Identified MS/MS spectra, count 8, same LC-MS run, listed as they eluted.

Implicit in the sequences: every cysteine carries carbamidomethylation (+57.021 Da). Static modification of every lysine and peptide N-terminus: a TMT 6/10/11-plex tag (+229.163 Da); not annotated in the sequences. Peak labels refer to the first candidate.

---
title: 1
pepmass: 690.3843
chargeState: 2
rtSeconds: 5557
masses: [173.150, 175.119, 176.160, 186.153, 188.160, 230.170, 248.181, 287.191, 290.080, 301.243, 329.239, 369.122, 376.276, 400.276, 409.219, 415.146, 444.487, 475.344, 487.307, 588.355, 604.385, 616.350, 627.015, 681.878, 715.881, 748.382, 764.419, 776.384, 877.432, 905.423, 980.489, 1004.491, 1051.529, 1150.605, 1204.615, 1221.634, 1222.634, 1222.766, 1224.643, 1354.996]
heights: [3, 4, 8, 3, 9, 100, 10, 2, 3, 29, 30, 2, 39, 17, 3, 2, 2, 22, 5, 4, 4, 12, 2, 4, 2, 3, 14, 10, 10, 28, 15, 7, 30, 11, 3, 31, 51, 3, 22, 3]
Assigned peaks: {"230.170": "whole tag", "290.080": "internal EC", "301.243": "a1", "329.239": "b1", "376.276": "y1", "400.276": "b2", "475.344": "y2", "487.307": "b3", "588.355": "a4", "604.385": "y3", "616.350": "b4", "748.382": "a5", "764.419": "y4", "776.384": "b5", "877.432": "a6", "905.423": "b6", "980.489": "y6", "1004.491": "b7", "1051.529": "y7"}
Ranking:
#1 VASECEVK (prob. 99%)

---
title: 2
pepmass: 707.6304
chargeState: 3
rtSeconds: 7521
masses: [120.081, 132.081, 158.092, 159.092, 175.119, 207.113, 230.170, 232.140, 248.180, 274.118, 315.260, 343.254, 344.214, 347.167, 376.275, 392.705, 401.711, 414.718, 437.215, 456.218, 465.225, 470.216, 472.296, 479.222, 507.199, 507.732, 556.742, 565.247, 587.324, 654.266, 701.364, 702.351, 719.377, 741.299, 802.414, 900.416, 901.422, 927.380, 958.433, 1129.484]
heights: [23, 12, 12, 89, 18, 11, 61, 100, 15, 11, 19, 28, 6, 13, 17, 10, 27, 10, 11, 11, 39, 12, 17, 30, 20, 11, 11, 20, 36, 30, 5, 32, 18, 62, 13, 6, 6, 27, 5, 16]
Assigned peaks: {"120.081": "immonium F", "158.092": "y1-NH3", "159.092": "immonium W", "175.119": "y1", "230.170": "whole tag", "232.140": "y2", "274.118": "internal WS", "315.260": "a1", "343.254": "b1", "347.167": "y3", "472.296": "b2", "507.199": "y4", "587.324": "b3", "654.266": "y5", "702.351": "b4", "741.299": "y6", "900.416": "b6-CH4SO", "901.422": "b6-CH4SO M+1", "927.380": "y7", "1129.484": "b9-CH4SO"}
Ranking:
#1 IEDDM[Oxidation]DGGDWSFCDGR selected as M+1 (prob. 90%)

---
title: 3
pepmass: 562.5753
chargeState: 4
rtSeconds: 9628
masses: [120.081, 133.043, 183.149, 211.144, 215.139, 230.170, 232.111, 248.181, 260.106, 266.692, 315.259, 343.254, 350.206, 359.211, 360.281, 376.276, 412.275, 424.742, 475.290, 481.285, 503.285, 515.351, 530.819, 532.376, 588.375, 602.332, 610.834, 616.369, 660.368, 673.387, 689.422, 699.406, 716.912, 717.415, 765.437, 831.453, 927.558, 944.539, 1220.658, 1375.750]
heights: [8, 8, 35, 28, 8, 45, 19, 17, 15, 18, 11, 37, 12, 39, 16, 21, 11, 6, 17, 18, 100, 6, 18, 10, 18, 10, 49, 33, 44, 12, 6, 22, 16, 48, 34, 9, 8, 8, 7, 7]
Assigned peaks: {"133.043": "immonium C(cam)", "183.149": "internal PL-CO", "211.144": "internal PL", "215.139": "internal IT", "230.170": "whole tag", "232.111": "internal VC-CO", "260.106": "internal VC", "266.692": "y2++", "315.259": "a1", "343.254": "b1", "359.211": "y4-NH3++", "376.276": "y1", "424.742": "y5++", "475.290": "a2", "481.285": "y6++", "503.285": "b2", "515.351": "y2-NH3", "530.819": "y7++", "532.376": "y2", "588.375": "a3", "610.834": "y8++", "616.369": "b3", "660.368": "y9++", "689.422": "a4", "699.406": "b4-H2O", "716.912": "y10++", "717.415": "b4", "765.437": "y11++", "831.453": "y5-NH3", "927.558": "b6", "944.539": "y6-NH3", "1220.658": "y8"}
Ranking:
#1 LCITPLVCVLNSDRK selected as M+1 (prob. 99%)

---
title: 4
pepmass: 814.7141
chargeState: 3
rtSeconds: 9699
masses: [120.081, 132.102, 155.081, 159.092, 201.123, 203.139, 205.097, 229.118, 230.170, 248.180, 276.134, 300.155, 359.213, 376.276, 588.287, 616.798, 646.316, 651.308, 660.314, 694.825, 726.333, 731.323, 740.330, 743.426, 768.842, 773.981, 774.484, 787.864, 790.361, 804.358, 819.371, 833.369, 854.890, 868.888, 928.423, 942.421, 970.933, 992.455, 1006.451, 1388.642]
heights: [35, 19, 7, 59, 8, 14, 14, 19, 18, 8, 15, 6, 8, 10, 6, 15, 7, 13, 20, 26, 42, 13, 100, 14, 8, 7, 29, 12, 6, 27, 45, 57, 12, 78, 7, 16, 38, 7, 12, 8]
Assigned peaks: {"120.081": "immonium F", "132.102": "y1", "159.092": "immonium W", "201.123": "internal VE-CO", "203.139": "y2", "205.097": "internal FG", "229.118": "internal VE", "230.170": "whole tag", "276.134": "internal AFG", "300.155": "internal AVE", "359.213": "b1", "588.287": "b8++", "616.798": "b9++", "651.308": "b10-H2O++", "660.314": "b10++", "731.323": "b11-H2O++", "740.330": "b11++", "743.426": "b4", "833.369": "b12++", "868.888": "b13++", "942.421": "b14++", "970.933": "b15++", "1006.451": "b16++"}
Ranking:
#1 EIRDQGSCGSCWAFGAVEAI (prob. 99%)

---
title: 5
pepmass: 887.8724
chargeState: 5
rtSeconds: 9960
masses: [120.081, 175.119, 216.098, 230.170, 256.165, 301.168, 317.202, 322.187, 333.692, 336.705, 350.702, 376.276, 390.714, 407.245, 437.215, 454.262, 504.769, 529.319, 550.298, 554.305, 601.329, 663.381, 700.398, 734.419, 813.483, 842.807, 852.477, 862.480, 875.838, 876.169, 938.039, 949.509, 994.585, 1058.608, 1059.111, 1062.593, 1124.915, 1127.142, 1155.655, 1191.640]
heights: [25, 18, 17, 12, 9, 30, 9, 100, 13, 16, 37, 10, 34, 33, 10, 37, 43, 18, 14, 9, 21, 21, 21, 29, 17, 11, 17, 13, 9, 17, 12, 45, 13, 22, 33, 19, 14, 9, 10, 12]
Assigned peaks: {"120.081": "immonium F", "175.119": "y1", "216.098": "internal NT", "230.170": "whole tag", "301.168": "b3++", "317.202": "b1", "322.187": "y2", "350.702": "b4++", "407.245": "b5++", "437.215": "y3", "454.262": "b2", "550.298": "y4", "601.329": "b3", "663.381": "y5", "700.398": "b4", "734.419": "y6", "813.483": "b5", "862.480": "y7", "938.039": "b15++", "949.509": "y8", "994.585": "b16++", "1058.608": "b17++", "1059.111": "b17++ M+1", "1062.593": "y9", "1127.142": "b18++", "1155.655": "b19++", "1191.640": "y10"}
Ranking:
#1 SHFVLIAGEPLREPVIQHGPFVMNTNEEISQAILDFR selected as M+2 (prob. 95%)

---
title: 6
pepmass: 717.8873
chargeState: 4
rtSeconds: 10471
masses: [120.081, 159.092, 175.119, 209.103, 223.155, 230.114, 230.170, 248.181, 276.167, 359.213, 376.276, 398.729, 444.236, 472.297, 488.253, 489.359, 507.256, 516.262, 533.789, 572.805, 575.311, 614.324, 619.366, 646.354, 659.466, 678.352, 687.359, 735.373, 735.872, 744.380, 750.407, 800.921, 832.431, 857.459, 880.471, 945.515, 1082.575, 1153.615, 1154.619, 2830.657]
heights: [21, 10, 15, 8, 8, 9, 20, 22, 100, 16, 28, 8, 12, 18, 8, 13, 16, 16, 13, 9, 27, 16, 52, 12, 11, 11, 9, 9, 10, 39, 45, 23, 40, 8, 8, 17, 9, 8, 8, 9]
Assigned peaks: {"120.081": "immonium F", "159.092": "immonium W", "175.119": "y1", "209.103": "internal AH", "230.114": "internal TQ", "230.170": "whole tag", "276.167": "y2", "359.213": "b1", "444.236": "b5++", "472.297": "b2", "507.256": "b7-H2O++", "516.262": "b7++", "572.805": "b8++", "575.311": "y5", "614.324": "b9-H2O++", "619.366": "b3", "646.354": "y6", "678.352": "b10-H2O++", "687.359": "b10++", "735.373": "b11-H2O++", "735.872": "b11-NH3++", "744.380": "b11++", "750.407": "b4", "800.921": "b12++", "832.431": "y7", "857.459": "b13++", "945.515": "y8", "1082.575": "y9", "1153.615": "y10", "1154.619": "y10 M+1"}
Ranking:
#1 EIFMHSGLTQNLLAHIWALADTR selected as M+2 (prob. 99%)

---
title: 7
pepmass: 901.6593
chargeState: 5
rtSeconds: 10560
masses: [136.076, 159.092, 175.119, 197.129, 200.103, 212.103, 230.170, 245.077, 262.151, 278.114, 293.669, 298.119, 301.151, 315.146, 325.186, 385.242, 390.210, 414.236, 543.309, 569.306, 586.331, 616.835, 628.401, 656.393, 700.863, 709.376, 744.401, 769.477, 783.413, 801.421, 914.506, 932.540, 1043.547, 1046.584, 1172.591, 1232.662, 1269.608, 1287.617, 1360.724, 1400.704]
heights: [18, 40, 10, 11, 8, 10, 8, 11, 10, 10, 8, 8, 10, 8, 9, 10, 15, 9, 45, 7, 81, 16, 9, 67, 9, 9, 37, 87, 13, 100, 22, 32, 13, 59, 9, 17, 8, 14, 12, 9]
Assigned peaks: {"136.076": "immonium Y", "159.092": "immonium W", "175.119": "y1", "197.129": "internal PV", "200.103": "internal AQ", "230.170": "whole tag", "245.077": "internal DE", "262.151": "y2", "278.114": "internal YN", "293.669": "y5++", "301.151": "internal TAQ", "315.146": "internal WQ", "325.186": "internal PVQ", "385.242": "internal SAIL", "390.210": "y3", "414.236": "internal LTAQ", "543.309": "b3", "569.306": "y5-NH3", "586.331": "y5", "628.401": "a4", "656.393": "b4", "744.401": "y7", "769.477": "b5", "783.413": "y8-H2O", "801.421": "y8", "914.506": "y9", "932.540": "b6", "1043.547": "y10", "1046.584": "b7", "1172.591": "y11", "1232.662": "b8", "1269.608": "y12-H2O", "1287.617": "y12", "1360.724": "b9", "1400.704": "y13"}
Ranking:
#1 QGQIIYNWQGAQSTQDEVAASAILTAQLDEELGGTPVQSR selected as M+2 (prob. 85%)

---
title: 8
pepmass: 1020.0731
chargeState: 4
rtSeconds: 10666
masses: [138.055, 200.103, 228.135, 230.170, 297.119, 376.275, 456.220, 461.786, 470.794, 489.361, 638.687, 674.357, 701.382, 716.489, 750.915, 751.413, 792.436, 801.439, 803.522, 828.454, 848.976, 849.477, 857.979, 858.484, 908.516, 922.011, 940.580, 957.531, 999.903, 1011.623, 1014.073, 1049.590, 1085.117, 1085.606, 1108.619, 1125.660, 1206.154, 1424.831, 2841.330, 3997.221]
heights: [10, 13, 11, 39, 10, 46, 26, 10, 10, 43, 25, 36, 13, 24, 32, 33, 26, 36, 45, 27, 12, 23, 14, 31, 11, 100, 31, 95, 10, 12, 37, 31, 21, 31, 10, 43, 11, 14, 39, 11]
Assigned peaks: {"200.103": "internal QA", "228.135": "internal VQ", "230.170": "whole tag", "376.275": "y1", "461.786": "y6-H2O++", "470.794": "y6++", "489.361": "y2", "674.357": "b4", "701.382": "b11++", "716.489": "y4", "750.915": "b12++", "751.413": "b12++ M+1", "792.436": "b13-H2O++", "801.439": "b13++", "803.522": "y5", "848.976": "b14-H2O++", "849.477": "b14-NH3++", "857.979": "b14++", "858.484": "b6", "922.011": "b15++", "940.580": "y6", "957.531": "b16++", "1011.623": "y7", "1014.073": "b17++", "1049.590": "b18++", "1085.117": "b19++", "1125.660": "y8", "1206.154": "b21++"}
Ranking:
#1 SLEDALRQTASVTLQAIAAQNAAVQAVNAHSNILK selected as M+2 (prob. 95%)

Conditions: Organism of origin: Homo sapiens. Peptides were generated by digestion with trypsin. Spectra from Q Exactive, fragmentation method HCD.